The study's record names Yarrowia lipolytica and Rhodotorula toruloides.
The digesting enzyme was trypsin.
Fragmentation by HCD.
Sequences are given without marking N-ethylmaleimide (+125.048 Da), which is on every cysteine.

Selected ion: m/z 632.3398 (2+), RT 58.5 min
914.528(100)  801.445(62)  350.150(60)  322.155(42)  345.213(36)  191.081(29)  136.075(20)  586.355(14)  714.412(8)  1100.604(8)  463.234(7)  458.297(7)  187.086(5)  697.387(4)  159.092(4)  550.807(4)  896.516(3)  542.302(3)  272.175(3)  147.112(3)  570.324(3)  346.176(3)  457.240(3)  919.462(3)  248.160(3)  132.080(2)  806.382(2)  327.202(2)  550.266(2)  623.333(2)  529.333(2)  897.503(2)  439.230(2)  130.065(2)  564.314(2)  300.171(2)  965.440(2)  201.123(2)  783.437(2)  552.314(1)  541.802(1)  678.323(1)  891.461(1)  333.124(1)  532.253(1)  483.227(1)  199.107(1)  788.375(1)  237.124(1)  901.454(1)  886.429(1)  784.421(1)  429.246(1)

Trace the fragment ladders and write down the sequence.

From precursor m/z 632.3398 and charge 2+, the neutral mass comes to 1262.665 Da.

We read the y series from the C-terminus, starting from water plus a proton (19.018):
y1 147.112: +128.094 = K
y2 248.160: +101.048 = T
y3 345.213: +97.053 = P
y4 458.297: +113.084 = L/I
y5 529.333: +71.036 = A
y6 586.355: +57.022 = G
y7 714.412: +128.057 = Q
y8 801.445: +87.033 = S
y9 914.528: +113.083 = L/I
y10 1100.604: +186.076 = W
Going from the last y ion to the whole peptide (MH+): 163.07 = Y

b series, read from the N-terminus, starting from a proton (1.007):
b2 350.150: +349.143 = a mass that would fit W + Y
b3 463.234: +113.084 = L/I
b4 550.266: +87.032 = S
b5 678.323: +128.057 = Q
b ion 806.382: +128.059 = a mass that would fit Q, or A + G
b ion 919.462: +113.080 = L/I
From the last b ion to the whole peptide (MH+, less water): 326.20 = a gap, left open

The peptide matched here is YWLSQGALPTK; its mass is calculated as 1262.666 Da. The mass differences alone cannot distinguish L from I.

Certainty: 0.99
Labelled peaks: 136.075 immonium Y, 147.112 y(1), 159.092 immonium W, 199.107 PT internal, 201.123 LS internal, 248.160 y(2), 272.175 WL-28 internal, 300.171 WL internal, 322.155 a(2), 327.202 y(3)-18, 345.213 y(3), 350.150 b(2), 458.297 y(4), 463.234 b(3), 529.333 y(5), 532.253 b(4)-18, 541.802 y(10)-18^2+, 550.266 b(4), 550.807 y(10)^2+, 586.355 y(6), 623.333 p-18^2+, 678.323 b(5), 697.387 y(7)-17, 714.412 y(7), 783.437 y(8)-18, 784.421 y(8)-17, 788.375 b(7)-18, 801.445 y(8), 806.382 b(7), 896.516 y(9)-18, 897.503 y(9)-17, 901.454 b(8)-18, 914.528 y(9), 919.462 b(8), 1100.604 y(10)